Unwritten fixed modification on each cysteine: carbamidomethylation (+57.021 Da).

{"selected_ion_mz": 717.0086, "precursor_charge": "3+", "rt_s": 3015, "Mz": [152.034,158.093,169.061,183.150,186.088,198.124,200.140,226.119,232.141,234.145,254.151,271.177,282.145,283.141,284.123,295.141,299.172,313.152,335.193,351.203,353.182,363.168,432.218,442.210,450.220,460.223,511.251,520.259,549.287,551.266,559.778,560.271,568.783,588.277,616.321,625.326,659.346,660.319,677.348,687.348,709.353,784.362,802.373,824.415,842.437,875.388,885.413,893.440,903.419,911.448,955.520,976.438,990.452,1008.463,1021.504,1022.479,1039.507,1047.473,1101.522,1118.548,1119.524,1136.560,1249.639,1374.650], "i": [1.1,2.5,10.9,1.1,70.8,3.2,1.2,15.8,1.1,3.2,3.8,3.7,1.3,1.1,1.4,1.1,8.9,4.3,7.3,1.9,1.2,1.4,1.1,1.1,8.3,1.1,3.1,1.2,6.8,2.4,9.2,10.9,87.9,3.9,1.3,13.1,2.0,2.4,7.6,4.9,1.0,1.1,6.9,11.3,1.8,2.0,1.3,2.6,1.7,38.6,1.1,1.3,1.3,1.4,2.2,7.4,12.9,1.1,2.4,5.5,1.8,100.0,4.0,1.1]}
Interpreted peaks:
m/z 158.09: y1-17
m/z 232.14: y2
m/z 842.44: b7
m/z 875.39: y8
m/z 955.52: b8
m/z 976.44: y9
m/z 1047.47: y10
Best hit: VREITENLM[Oxidation]ATGDLDQDGR
Assignment confidence: probable, 90%
Modifications: oxidation on M9 | Share of listed intensity explained: 2% | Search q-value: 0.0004 | Species: Homo sapiens | Observed mass: 2148.004 Da | Order not shown by the fragments: V1-N7, G12-D17, G18-R19

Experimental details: The sample under study is from Homo sapiens. The sample: treatment: vehicle (DMSO); time: 7 h; method: label-free. The protein sample was treated with trypsin for digestion. These are HCD spectra.